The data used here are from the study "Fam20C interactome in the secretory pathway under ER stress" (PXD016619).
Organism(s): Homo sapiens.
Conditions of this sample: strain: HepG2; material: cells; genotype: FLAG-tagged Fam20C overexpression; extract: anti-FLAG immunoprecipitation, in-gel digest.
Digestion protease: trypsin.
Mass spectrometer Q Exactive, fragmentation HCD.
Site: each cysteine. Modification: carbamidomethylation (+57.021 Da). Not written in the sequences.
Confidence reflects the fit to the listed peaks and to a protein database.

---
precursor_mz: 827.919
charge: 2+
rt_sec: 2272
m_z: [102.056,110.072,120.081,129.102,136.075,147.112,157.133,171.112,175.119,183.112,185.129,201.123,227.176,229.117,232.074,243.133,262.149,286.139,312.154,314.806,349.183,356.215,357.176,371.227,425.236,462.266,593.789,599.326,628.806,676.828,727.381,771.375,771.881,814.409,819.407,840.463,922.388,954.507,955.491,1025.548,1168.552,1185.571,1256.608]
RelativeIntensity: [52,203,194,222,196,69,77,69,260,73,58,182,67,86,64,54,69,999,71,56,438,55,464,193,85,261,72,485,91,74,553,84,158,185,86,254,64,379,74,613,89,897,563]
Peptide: IGDLACANIQHLSSR (prob. 99%)
PTMs: only the fixed ones
Share of listed intensity explained: 80%
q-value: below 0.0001
From protein: FAST kinase domain-containing protein 5, mitochondrial (FASTKD5, Q7L8L6)
Protein positions: 340-354
Species: Homo sapiens
Observed mass: 1653.823 Da
Order not shown by the fragments: none
Fragment ions: immonium H = 110.072; LA-CO internal = 157.133; b(2) = 171.112; y(1) = 175.119; LS-H2O internal = 183.112; LA internal = 185.129; LS internal = 201.123; DL internal = 229.117; AC internal = 232.074; y(2) = 262.149; b(3) = 286.139; y(3) = 349.183; GDLA internal = 357.176; y(4) = 462.266; y(5) = 599.326; y(11) 2+ = 628.806; y(12)-NH3 2+ = 676.828; y(6) = 727.381; y(14) 2+ = 771.375; precursor-NH3 2+ = 819.407; y(7) = 840.463; y(8) = 954.507; y(9) = 1025.548; y(10)-NH3 = 1168.552; y(10) = 1185.571; y(11) = 1256.608